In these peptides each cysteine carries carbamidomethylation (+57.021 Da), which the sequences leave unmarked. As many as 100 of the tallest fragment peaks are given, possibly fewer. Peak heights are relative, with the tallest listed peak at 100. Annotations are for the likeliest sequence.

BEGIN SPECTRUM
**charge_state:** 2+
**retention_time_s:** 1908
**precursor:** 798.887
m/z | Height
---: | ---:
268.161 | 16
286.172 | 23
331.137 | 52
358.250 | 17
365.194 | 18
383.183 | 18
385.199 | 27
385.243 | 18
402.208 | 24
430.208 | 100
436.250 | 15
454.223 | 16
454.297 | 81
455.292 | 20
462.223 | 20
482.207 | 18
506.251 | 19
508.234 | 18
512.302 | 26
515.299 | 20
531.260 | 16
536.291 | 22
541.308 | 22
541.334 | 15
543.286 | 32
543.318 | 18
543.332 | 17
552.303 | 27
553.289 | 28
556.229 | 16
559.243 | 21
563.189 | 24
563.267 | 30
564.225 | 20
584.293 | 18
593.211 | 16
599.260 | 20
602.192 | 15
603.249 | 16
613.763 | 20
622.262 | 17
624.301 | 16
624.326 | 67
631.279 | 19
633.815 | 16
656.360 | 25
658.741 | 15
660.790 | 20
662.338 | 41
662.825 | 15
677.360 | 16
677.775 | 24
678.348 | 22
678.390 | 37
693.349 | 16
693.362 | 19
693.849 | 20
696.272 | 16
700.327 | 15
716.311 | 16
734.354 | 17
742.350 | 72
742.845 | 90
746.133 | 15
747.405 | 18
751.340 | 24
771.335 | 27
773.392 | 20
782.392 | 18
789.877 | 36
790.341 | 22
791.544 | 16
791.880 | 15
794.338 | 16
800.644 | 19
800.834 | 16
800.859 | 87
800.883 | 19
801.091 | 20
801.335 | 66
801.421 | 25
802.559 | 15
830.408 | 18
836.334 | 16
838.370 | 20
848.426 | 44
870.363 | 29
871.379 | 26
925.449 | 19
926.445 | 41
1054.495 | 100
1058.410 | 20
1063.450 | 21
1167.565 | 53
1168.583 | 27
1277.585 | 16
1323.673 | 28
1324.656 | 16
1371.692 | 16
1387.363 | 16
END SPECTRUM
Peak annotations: 454.297 -> y4, 541.334 -> y5, 678.390 -> y6, 925.449 -> y8, 1054.495 -> y9, 1167.565 -> y10, 584.293 -> y10^2, 633.815 -> y11^2, 1323.673 -> y12, 662.338 -> y12^2, 742.350 -> y13^2, 331.137 -> b3, 430.208 -> b4, 543.286 -> b5, 747.405 -> y7-H2O, 454.223 -> y8-H2O^2, 515.299 -> a5, 789.877 -> precursor-H2O^2
Shortlist:
* ICGVLECSHSPPLK: 99%
Mods: only the fixed ones
Molecular formula: C68H113N19O21S2
Calculated mass: 1595.7800 Da
Bonds covered: 9 of 13
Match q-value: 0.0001
Cleavage: one end was not made by the enzyme

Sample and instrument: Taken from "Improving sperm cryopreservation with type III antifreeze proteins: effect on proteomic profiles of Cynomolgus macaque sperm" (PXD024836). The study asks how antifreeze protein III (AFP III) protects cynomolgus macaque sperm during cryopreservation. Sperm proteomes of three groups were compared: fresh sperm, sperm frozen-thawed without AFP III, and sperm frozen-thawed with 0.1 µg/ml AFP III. Recorded for this sample: organism: Macaca fascicularis; material: sperm. Peptides were generated by digestion with trypsin. Source instrument: timsTOF Pro.